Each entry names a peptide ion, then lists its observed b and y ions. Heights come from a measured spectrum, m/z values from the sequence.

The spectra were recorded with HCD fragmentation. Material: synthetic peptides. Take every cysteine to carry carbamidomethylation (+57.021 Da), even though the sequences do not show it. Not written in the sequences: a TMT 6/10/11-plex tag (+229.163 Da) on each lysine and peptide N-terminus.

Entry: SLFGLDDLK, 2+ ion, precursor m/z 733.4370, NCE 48
317.202|100% b1
376.276|35% y1
430.286|45% b2
489.360|41% y2
577.355|23% b3
604.387|13% y3
634.376|21% b4
747.460|4% b5
832.498|2% y5
862.487|9% b6
889.519|5% y6
977.514|12% b7
1036.588|3% y7

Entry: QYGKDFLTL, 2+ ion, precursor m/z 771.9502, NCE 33
233.150|5% y2
358.229|21% b1
468.289|6% b4^2+
493.302|2% y4
521.292|8% b2
525.803|100% b5^2+
578.314|2% b3
593.339|1% y8^2+
599.337|37% b6^2+
655.879|66% b7^2+
706.403|61% b8^2+
1022.608|5% y7
1050.598|1% b5
1185.672|10% y8
1197.667|1% b6

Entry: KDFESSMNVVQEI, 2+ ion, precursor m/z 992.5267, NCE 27
132.102|4% y1
389.203|12% y3
488.271|4% y4
587.428|2% b1
642.339|5% b7^2+
699.360|42% b8^2+
702.455|8% b2
748.895|87% b9^2+
798.429|100% b10^2+
862.458|77% b11^2+
926.979|93% b12^2+
978.566|3% b4
1283.671|5% b7
1397.714|4% b8
1496.782|12% b9
1595.850|9% b10

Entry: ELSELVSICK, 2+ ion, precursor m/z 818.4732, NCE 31
359.213|54% b1
376.276|27% y1
472.297|40% b2
536.306|58% y2
559.329|22% b3
649.390|24% y3
688.371|55% b4
736.422|100% y4
801.456|71% b5
835.491|53% y5
900.524|73% b6
948.575|34% y6
987.556|25% b7
1077.618|17% y7
1100.640|11% b8
1164.650|36% y8
1260.671|10% b9
1277.734|33% y9

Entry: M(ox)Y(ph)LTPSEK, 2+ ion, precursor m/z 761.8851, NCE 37
345.205|2% y4^2+
376.276|39% y1
377.206|8% b1
505.318|13% y2
592.350|7% y3
620.235|5% b2
689.403|100% y4
733.319|5% b3
790.451|21% y5
834.367|5% b4
903.535|8% y6
1146.565|9% y7

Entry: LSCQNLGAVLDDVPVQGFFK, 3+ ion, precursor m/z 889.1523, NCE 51
343.254|59% b1
376.276|62% y1
430.286|57% b2
523.344|33% y2
590.317|60% b3
670.413|10% y3
718.376|61% b4
727.434|23% y4
832.418|100% b5
855.493|8% y5
945.503|15% b6
974.541|3% y16^2+
1002.524|36% b7
1051.614|4% y7
1073.561|12% b8

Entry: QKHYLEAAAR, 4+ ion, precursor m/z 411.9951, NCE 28
175.119|5% y1
246.156|3% y2
284.853|16% b3^3+
315.682|2% y6^2+
317.193|8% y3
339.208|27% b4^3+
358.247|12% b2^2+
376.903|11% b5^3+
388.230|22% y4
397.214|2% y7^2+
419.917|15% b6^3+
426.776|100% b3^2+
443.596|6% b7^3+
508.308|25% b4^2+
517.273|43% y5
564.850|4% b5^2+
629.371|3% b6^2+
630.357|15% y6
793.420|3% y7

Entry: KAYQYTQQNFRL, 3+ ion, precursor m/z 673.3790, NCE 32
132.102|5% y1
288.203|5% y2
294.218|23% b1^2+
329.736|33% b2^2+
411.268|63% b3^2+
435.271|5% y3
475.297|100% b4^2+
549.314|13% y4
556.829|54% b5^2+
587.428|11% b1
607.353|44% b6^2+
671.382|44% b7^2+
677.373|18% y5
735.411|23% b8^2+
792.433|21% b9^2+
805.432|23% y6
821.529|6% b3
865.967|12% b10^2+
906.479|33% y7
949.587|8% b4
1069.542|33% y8
1197.601|18% y9
1360.664|9% y10
1431.702|7% y11

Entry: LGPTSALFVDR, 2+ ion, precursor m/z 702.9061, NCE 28
175.119|100% y1
290.146|2% y2
343.254|65% b1
389.214|3% y3
400.276|25% b2
536.283|5% y4
598.376|4% b4
685.408|9% b5
720.404|4% y6
756.445|14% b6
807.436|5% y7
869.529|21% b7
908.484|3% y8
1005.536|16% y9
1016.598|12% b8
1062.558|43% y10
1115.666|5% b9
1230.693|38% b10

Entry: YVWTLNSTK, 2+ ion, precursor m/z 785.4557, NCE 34
376.276|32% y1
393.234|100% b1
477.323|20% y2
492.302|92% b2
564.355|29% y3
678.381|80% b3
779.429|35% b4
791.482|35% y5
892.530|57% y6
1006.556|11% b6
1078.609|56% y7
1093.588|6% b7
1177.678|34% y8